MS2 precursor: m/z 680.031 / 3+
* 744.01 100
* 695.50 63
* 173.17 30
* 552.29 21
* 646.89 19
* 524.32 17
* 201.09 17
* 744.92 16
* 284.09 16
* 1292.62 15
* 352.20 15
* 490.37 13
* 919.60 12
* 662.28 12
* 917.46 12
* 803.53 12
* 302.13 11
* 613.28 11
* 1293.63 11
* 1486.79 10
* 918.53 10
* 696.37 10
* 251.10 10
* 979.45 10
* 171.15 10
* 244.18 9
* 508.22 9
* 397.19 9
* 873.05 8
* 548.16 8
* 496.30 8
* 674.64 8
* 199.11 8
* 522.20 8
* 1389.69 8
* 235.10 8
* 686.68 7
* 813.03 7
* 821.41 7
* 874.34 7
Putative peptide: TVTLHPPPTDSTLRPMFK (0.99)
Monoisotopic mass: 2037.0717 Da
Assignments:
522.20 y4
979.45 y8
548.16 y9++
1292.62 y11
646.89 y11++
1389.69 y12
695.50 y12++
1486.79 y13
744.01 y13++
496.30 y13+++
919.60 y16++
613.28 y16+++
201.09 b2
302.13 b3
552.29 b5
873.05 b16++
874.34 y7-H2O
803.53 y14-H2O++
284.09 b3-H2O
397.19 b4-H2O
173.17 a2
524.32 a5
490.37 y8++ or y13-H2O+++
1293.63 y11 isotope

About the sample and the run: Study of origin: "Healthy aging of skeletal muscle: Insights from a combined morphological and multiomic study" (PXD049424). Sample origin: Homo sapiens. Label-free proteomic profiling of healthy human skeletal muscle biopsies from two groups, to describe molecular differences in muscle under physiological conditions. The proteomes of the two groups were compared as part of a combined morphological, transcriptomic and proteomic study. Conditions of this sample: material: skeletal muscle biopsy; clinical group: healthy (no neuromuscular disorder); extract: whole tissue protein lysate, tryptic digest. Digestion was done with trypsin. The spectra come from Orbitrap Fusion Lumos, and fragmentation was by HCD. Fragments were measured at unit resolution, so match them within 0.5 m/z.